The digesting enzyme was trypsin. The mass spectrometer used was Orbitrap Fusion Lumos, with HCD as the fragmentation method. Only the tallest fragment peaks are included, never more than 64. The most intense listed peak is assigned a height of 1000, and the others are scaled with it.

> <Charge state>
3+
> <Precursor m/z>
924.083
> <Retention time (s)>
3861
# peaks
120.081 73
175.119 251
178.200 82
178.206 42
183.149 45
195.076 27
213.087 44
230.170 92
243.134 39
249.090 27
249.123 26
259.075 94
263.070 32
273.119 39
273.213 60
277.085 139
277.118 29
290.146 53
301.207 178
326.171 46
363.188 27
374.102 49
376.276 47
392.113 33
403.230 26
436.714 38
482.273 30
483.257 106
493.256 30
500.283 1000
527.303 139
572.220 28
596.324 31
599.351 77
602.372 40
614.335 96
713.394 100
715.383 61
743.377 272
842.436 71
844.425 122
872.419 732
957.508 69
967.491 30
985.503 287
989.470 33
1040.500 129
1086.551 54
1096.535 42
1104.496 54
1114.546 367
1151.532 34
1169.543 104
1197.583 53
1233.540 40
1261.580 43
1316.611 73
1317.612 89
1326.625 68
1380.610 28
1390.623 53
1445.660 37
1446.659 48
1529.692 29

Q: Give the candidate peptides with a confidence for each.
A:
- [TMT6plex]-APESEELEM[Oxidation]EFEDM[Oxidation]ENVPLDR, probability 0.99

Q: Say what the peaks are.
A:
Imm-F	120.081
y1	175.119
whole tag	230.170
int(EL)	243.134
int(EM[Oxidation]-CO)	249.090
int(EF-CO)	249.123
int(EM[Oxidation]-H2O)	259.075
int(DM[Oxidation])	263.070
y2-NH3	273.119
a1	273.213
int(EM[Oxidation])	277.085
int(EF)	277.118
y2	290.146
b1	301.207
int(PLD)	326.171
int(EDM[Oxidation]-H2O)	374.102
int(EDM[Oxidation])	392.113
y3	403.230
y4-H2O	482.273
y4-NH3	483.257
y4	500.283
b3	527.303
int(PESEE)	572.220
b4-H2O	596.324
y5	599.351
b4	614.335
y6	713.394
a5	715.383
b5	743.377
y7	842.436
a6	844.425
b6	872.419
a7	957.508
b7-H2O	967.491
b7	985.503
y8	989.470
y9-CH4SO	1040.500
a8	1086.551
b8-H2O	1096.535
y9	1104.496
b8	1114.546
y10-CH4SO	1169.543
b9-CH4SO	1197.583
y10	1233.540
b9	1261.580
y11-CH4SO	1316.611
y11-CH4SO isotope	1317.612
b10-CH4SO	1326.625
y11	1380.610
b10	1390.623
y12-CH4SO	1445.660
y12-CH4SO isotope	1446.659